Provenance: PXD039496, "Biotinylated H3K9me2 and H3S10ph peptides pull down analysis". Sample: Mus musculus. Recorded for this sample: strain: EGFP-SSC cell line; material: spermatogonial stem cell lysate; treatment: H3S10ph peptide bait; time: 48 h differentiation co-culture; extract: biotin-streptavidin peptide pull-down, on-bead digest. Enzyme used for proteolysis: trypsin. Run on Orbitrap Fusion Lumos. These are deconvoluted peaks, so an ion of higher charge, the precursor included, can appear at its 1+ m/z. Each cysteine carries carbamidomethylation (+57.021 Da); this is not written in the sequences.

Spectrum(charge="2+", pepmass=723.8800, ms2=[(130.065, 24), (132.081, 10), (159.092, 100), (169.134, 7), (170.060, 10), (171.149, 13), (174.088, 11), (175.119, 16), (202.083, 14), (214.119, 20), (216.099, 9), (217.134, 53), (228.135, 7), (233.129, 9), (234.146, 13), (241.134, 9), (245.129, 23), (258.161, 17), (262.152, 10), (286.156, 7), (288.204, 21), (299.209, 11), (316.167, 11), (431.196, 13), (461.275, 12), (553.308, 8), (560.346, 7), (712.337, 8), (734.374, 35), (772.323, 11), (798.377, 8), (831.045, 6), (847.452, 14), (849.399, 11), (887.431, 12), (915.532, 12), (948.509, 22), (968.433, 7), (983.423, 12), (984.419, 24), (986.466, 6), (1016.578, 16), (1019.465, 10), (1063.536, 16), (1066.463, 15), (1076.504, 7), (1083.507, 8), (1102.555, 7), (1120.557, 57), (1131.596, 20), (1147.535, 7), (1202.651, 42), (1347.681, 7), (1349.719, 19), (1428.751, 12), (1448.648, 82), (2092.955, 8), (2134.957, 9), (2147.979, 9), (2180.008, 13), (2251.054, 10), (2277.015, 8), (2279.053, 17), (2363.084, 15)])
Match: PFADTLNQVNISK (almost certain, 99%)
PTMs: none
Monoisotopic mass: 1445.7514 Da
Cleavages seen: 8 of 12
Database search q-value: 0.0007
Ions assigned: a2+ at 217.134, y2+ at 234.146, b2+ at 245.129, b3+ at 316.167, b4+ at 431.196, y4+ at 461.275, y5+ at 560.346, b8+ at 887.431, y8+ at 915.532, y9+ at 1016.578, b10-NH3+ at 1083.507, y10+ at 1131.596, y11+ at 1202.651, y12+ at 1349.719